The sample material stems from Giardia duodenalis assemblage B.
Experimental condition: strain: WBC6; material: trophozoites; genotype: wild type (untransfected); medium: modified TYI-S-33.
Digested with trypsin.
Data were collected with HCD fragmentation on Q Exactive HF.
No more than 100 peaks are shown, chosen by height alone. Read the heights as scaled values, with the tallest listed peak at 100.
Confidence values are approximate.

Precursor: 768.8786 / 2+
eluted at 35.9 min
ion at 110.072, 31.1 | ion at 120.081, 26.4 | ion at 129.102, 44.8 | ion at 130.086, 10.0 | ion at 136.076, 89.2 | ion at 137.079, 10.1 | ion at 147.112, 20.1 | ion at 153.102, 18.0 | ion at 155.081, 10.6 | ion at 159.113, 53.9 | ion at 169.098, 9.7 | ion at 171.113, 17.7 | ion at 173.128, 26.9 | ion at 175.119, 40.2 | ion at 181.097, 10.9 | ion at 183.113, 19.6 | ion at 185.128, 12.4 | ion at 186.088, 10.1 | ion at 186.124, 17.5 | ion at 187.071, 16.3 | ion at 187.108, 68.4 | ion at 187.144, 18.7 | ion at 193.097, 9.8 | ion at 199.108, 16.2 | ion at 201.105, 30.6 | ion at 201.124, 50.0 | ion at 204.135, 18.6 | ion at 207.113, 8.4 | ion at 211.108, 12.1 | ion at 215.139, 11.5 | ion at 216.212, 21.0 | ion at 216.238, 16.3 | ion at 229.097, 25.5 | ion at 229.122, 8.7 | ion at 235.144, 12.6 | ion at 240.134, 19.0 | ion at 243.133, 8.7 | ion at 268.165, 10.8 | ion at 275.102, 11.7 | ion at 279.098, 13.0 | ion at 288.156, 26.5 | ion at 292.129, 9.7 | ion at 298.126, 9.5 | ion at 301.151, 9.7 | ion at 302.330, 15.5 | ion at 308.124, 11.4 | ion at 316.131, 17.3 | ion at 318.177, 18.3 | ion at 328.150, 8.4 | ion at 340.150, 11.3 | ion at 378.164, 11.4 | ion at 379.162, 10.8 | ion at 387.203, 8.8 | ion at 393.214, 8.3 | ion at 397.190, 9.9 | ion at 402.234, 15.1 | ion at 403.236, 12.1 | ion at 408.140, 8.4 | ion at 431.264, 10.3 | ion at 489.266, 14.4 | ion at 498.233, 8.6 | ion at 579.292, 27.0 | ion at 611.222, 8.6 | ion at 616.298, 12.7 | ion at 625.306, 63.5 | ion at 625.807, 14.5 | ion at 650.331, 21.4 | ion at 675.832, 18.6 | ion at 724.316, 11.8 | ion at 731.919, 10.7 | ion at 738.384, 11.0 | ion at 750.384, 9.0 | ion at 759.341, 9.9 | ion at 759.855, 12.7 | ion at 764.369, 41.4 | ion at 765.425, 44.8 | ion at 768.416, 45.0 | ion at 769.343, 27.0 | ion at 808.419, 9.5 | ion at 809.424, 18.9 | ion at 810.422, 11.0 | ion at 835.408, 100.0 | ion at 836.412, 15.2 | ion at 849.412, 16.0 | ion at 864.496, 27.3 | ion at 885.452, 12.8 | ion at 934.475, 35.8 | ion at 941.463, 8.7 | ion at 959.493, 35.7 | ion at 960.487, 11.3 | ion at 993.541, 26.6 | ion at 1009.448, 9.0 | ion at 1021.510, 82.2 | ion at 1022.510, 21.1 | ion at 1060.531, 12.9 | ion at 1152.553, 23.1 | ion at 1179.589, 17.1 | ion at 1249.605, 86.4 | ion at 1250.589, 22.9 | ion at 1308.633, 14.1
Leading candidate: SVTPMSVANASSVMR
Reliability: 99%
Other possibilities: none found
Precursor mass error: -0.6 ppm
Explained intensity: 37%
Backbone bonds with an ion: 10 of 14
Neutral mass: 1535.743 Da
Fragment annotation: 835.408 [y8], 1249.605 [y12], 1021.510 [y10], 187.108 [b2], 625.306 [y12^2+], 159.113 [a2], 764.369 [y7], 175.119 [y1], 934.475 [y9], 579.292 [y5], 288.156 [b3], 1152.553 [y11], 650.331 [y6], 1022.510 [y10 13C], 675.832 [y13^2+], 316.131 [int(PMS)], 836.412 [y8 13C], 625.807 [y12^2+ 13C], 616.298 [y12-18^2+], 169.098 [b2-18], 498.233 [b5-18]